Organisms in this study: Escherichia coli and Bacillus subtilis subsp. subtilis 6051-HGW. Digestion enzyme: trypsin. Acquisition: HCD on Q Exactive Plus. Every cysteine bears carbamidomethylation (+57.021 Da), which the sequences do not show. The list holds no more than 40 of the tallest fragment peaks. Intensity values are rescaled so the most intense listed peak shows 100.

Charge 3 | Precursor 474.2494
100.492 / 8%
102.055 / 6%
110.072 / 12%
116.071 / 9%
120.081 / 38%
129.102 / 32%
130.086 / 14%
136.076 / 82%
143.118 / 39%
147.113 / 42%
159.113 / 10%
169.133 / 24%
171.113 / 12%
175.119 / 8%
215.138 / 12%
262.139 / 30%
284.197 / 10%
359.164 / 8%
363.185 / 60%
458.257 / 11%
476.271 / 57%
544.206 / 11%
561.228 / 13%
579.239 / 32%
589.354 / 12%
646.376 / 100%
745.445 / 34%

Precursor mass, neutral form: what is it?
Multiplying (m/z − 1.00728) by 3 gives a neutral mass of 1419.726 Da.

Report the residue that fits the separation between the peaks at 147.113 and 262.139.
That is a gap of 115.026, so it matches aspartate (D) (residue mass 115.027).

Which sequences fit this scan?
YTEQGPVGLLTDK
P(correct): 99%
Close rivals: none

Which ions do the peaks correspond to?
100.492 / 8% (unknown)
102.055 / 6% (E immonium)
110.072 / 12% (unknown)
116.071 / 9% (unknown)
120.081 / 38% (unknown)
129.102 / 32% (y1-H2O)
130.086 / 14% (y1-NH3)
136.076 / 82% (Y immonium)
143.118 / 39% (int. GL-CO)
147.113 / 42% (y1)
159.113 / 10% (unknown)
169.133 / 24% (unknown)
171.113 / 12% (int. GL)
175.119 / 8% (unknown)
215.138 / 12% (int. LT)
262.139 / 30% (y2)
284.197 / 10% (int. GLL)
359.164 / 8% (unknown)
363.185 / 60% (y3)
458.257 / 11% (y4-H2O)
476.271 / 57% (y4)
544.206 / 11% (unknown)
561.228 / 13% (b5-H2O)
579.239 / 32% (b5)
589.354 / 12% (y5)
646.376 / 100% (y6)
745.445 / 34% (y7)

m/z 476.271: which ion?
The peak at m/z 476.271 is the ion y4, which here means the last 4 residues (LTDK), charge 1+.